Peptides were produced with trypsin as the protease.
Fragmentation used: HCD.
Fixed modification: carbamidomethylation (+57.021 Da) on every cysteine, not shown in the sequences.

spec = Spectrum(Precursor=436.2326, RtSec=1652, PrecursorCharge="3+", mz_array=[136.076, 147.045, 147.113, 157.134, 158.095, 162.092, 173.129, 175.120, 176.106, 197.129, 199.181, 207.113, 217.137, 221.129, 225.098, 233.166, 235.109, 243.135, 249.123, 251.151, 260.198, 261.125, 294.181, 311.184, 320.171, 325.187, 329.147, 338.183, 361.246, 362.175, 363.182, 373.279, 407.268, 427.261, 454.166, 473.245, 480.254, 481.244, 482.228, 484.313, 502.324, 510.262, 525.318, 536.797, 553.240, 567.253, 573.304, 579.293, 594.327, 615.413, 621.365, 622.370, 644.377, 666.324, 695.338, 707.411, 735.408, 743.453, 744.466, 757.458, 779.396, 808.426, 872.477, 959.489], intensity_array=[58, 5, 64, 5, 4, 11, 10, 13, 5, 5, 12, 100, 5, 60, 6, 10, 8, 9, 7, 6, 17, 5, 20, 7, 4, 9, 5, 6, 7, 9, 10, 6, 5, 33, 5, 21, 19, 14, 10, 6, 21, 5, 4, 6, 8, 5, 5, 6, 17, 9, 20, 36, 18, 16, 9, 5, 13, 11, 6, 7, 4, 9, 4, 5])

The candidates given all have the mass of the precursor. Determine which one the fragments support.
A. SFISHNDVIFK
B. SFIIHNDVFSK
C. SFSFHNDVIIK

A (SFISHNDVIFK). How many b and y ions does each candidate match? 11 for A, 5 for B and 5 for C.

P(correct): 0.99
Fragment annotation: 147.113 = y1 | 207.113 = a2 | 235.109 = b2 | 294.181 = y2 | 311.184 = y5^2 | 320.171 = ISH-H2O internal | 329.147 = NDV internal | 338.183 = ISH internal | 407.268 = y3 | 480.254 = y8^2 | 536.797 = y9^2 | 621.365 = y5 | 735.408 = y6 | 872.477 = y7 | 959.489 = y8